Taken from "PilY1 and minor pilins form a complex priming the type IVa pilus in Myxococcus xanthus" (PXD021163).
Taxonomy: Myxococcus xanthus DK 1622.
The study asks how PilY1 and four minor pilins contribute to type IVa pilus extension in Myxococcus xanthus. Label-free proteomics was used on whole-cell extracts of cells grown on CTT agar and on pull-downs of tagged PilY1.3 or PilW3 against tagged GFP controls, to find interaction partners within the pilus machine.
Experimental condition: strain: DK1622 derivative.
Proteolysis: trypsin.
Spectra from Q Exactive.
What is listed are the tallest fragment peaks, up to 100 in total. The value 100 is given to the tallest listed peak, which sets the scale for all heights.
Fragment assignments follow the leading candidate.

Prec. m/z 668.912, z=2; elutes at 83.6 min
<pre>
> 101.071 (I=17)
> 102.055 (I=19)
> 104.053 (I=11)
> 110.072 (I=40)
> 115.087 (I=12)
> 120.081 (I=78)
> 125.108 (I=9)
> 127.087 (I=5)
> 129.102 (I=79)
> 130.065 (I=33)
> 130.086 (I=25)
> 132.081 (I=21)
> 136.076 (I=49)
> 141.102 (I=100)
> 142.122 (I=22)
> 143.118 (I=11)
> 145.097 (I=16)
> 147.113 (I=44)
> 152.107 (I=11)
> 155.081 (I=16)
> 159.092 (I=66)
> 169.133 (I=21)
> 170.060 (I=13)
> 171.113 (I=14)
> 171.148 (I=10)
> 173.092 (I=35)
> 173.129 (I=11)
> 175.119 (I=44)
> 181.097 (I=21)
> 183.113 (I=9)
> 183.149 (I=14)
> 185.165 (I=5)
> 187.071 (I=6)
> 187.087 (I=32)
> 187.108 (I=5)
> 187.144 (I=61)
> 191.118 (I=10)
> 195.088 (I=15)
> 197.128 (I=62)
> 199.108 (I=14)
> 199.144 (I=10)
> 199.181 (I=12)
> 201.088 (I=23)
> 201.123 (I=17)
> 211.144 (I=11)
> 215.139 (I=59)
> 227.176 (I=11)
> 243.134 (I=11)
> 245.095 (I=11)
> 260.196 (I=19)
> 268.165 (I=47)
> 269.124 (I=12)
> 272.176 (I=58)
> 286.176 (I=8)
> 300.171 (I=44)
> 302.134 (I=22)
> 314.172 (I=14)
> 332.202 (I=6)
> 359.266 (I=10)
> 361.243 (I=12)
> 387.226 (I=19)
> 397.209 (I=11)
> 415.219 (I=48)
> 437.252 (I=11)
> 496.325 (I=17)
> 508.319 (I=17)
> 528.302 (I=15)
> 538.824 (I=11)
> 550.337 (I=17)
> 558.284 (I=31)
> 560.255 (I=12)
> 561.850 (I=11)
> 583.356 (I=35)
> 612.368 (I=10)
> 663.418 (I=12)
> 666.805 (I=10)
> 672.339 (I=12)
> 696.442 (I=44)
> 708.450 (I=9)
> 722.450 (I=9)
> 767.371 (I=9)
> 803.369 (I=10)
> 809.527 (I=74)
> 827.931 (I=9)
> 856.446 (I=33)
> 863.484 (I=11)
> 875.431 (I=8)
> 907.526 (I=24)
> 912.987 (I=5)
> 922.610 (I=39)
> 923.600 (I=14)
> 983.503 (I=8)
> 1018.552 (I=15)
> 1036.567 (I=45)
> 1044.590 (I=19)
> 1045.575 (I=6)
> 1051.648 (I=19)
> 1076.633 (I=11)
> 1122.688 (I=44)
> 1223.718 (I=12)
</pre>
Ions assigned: 102.055 imm E | 110.072 imm H | 129.102 y1-H2O | 130.086 y1-NH3 | 147.113 y1 | 187.144 a2 | 197.128 b2-H2O | 215.139 b2 | 260.196 y2 | 268.165 b3-H2O | 286.176 b3 | 302.134 internal-TAE | 314.172 internal-AEI | 359.266 y3 | 387.226 a4 | 397.209 b4-H2O | 415.219 b4 | 437.252 internal-LSHV | 496.325 y4 | 528.302 b5 | 561.850 y10^2 | 583.356 y5 | 612.368 y11^2 | 696.442 y6 | 809.527 y7 | 922.610 y8 | 1051.648 y9 | 1122.688 y10
Match: LTAEILLSHVLK
Probability: 99%
Theoretical neutral mass: 1335.8126 Da
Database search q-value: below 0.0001
Protein match: Release factor glutamine methyltransferase (prmC, Q1D2Q8)
Residues whose order the peaks leave open: none
Looks chimeric with: LWEGQTLFTLK (2+), giving 300.171 b2 | 361.243 y3 | 722.450 y6 | 907.526 y8 | 1036.567 y9